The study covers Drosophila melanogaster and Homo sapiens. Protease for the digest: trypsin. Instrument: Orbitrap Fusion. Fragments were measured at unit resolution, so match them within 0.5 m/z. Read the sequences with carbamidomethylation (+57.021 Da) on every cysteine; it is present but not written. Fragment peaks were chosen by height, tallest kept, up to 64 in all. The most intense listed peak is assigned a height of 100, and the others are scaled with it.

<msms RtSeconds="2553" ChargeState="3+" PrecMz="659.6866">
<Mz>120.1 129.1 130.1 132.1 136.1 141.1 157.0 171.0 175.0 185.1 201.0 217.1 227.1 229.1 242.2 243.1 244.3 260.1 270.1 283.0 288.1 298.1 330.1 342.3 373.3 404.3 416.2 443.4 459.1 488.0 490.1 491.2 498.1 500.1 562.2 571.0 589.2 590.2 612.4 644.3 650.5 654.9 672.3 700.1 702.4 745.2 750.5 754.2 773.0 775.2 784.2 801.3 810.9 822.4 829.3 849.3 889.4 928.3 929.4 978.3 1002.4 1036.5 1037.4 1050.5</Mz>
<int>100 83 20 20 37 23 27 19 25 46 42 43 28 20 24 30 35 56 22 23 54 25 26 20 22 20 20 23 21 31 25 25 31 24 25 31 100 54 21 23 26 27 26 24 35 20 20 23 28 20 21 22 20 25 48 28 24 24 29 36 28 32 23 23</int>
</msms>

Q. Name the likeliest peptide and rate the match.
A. LASEDALEVAEFLSELKI
Probability: 0.99

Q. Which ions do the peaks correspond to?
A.
120.1,immonium F
132.1,y1
157.0,a2
185.1,b2
243.1,y2-NH3
244.3,a3
260.1,y2
373.3,y3
491.2,b10-H2O++
498.1,b5-H2O
500.1,b10++
589.2,y5
672.3,a7
700.1,b7
702.4,y6
801.3,a8
829.3,b8
849.3,y7
928.3,b9
978.3,y8

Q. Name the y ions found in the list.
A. y1, y2, y3, y5, y6, y7 and y8.

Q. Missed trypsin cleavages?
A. Missed sites: 1, after K17.

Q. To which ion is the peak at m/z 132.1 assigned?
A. m/z 132.1 represents y1, namely the last residue (I), charge 1+.